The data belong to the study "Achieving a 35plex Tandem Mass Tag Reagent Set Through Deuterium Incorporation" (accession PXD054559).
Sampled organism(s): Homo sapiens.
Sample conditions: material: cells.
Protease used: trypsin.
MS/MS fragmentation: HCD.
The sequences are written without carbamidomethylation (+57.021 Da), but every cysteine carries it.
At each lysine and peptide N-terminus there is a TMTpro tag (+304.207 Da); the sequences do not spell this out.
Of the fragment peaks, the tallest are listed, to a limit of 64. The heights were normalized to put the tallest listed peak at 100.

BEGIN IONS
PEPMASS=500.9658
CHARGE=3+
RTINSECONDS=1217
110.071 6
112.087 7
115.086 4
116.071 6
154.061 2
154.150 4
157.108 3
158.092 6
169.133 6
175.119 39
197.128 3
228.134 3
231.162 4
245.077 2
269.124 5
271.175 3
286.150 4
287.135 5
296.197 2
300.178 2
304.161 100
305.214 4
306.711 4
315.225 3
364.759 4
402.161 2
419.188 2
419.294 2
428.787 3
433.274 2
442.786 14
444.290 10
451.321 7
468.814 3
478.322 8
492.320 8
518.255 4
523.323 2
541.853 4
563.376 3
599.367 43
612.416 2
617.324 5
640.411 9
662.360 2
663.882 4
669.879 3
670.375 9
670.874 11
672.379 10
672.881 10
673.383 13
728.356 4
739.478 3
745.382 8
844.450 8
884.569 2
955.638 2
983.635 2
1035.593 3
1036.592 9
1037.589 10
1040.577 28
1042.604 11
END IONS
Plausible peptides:
1. RPVVQVVDER (confidence 99%)
Formula: C59[13C]7H114N18[15N]2O19 | Precursor mass error: +0.7 ppm | Explained intensity: 67% | Bond coverage: 8 of 9 | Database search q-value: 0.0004 | From protein: Kinesin-like protein KIF18B (KIF18B, Q86Y91) | Position in protein: 27-36 | Neutral mass: 1499.876 Da
Annotation:
112.087	Imm-R-NH3
157.108	y1-H2O
158.092	y1-NH3
169.133	PV-CO internal
175.119	y1
197.128	PV internal
228.134	VQ internal
231.162	b1++
245.077	DE internal
271.175	b2-NH3++
286.150	y2-H2O
287.135	y2-NH3
296.197	PVV internal
304.161	y2
305.214	intact tag
402.161	y3-NH3
419.188	y3
442.786	b5++
492.320	b6++
518.255	y4
523.323	PVVQV internal
541.853	b7++
599.367	b8++
617.324	y5
640.411	b3-NH3
663.882	b9++
728.356	y6-NH3
739.478	b4-NH3
745.382	y6
844.450	y7
884.569	b5
955.638	a6
983.635	b6
1040.577	y9